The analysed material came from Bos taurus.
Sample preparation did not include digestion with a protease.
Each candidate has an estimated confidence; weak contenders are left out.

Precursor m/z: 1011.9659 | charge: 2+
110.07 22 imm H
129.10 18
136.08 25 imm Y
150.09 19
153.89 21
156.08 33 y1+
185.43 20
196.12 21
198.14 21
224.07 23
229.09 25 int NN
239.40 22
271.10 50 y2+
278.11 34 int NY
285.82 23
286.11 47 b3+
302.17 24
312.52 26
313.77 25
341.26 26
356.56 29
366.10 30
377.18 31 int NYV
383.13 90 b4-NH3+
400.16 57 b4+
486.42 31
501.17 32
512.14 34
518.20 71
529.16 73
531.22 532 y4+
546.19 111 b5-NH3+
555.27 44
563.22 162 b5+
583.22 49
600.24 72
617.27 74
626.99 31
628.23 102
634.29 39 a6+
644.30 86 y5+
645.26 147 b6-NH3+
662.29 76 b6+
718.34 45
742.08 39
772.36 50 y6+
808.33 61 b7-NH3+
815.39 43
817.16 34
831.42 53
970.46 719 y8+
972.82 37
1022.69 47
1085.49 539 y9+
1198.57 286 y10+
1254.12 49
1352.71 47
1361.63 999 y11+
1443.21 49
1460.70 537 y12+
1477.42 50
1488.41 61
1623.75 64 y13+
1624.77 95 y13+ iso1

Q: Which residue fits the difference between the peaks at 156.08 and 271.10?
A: The two peaks differ by 115.02; this matches aspartate (D), residue mass 115.03.

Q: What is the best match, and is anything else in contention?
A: {"NGNNYVYIDPTQLPYDH": "99%"}